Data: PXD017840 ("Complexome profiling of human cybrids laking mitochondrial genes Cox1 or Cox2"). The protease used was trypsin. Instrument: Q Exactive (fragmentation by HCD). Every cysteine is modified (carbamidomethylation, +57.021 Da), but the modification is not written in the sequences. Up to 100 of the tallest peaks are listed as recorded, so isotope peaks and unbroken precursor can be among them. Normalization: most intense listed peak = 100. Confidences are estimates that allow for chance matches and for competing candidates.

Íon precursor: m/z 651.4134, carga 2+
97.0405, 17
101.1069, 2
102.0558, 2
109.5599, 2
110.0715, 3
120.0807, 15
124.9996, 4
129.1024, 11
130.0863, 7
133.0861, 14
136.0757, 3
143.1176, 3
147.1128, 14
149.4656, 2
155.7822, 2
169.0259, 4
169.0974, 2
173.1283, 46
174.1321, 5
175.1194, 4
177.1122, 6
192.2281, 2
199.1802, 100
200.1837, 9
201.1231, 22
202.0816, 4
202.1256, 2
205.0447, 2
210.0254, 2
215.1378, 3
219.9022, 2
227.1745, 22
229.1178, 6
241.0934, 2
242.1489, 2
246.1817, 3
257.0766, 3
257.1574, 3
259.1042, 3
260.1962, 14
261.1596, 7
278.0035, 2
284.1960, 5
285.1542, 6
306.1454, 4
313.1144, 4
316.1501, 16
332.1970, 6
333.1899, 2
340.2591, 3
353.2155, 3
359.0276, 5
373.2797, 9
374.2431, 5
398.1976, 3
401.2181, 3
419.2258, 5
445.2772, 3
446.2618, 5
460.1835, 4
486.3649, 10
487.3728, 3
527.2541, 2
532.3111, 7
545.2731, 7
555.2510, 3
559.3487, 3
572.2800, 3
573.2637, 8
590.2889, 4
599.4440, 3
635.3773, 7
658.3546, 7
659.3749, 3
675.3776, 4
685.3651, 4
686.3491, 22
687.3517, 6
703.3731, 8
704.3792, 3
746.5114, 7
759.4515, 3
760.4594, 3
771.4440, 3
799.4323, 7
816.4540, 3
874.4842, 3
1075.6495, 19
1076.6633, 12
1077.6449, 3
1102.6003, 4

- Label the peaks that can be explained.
  147.1128 y1 +K, 260.1962 y2 +L, 373.2797 y3 +I, 486.3649 y4 +L, 599.4440 y5 +L, 746.5114 y6 +F, 1075.6495 y10, 227.1745 b2 +II, 284.1960 b3 +G, 703.3731 b7, 816.4540 b8 +L, 129.1024 y1-H2O, 130.0863 y1-NH3, 685.3651 b7-H2O, 686.3491 b7-NH3, 799.4323 b8-NH3, 199.1802 a2, 675.3776 a7, 202.0816 int(NS), 241.0934 int(GNS-H2O), 259.1042 int(GNS), 261.1596 int(FL), 285.1542 int(IGN), 306.1454 int(SAF), 332.1970 int(AFL), 340.2591 int(LLI), 374.2431 int(FLL), 419.2258 int(SAFL), 445.2772 int(AFLL), 101.1069 imm K, 120.0807 imm F, 200.1837 a2 isotope, 487.3728 y4 isotope, 687.3517 b7-NH3 isotope, 704.3792 b7 isotope

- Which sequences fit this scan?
  1. IIGNSAFLLILK (high)

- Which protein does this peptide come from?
  Alpha-mannosidase 2 (MAN2A1, Q16706), residues 598 to 609.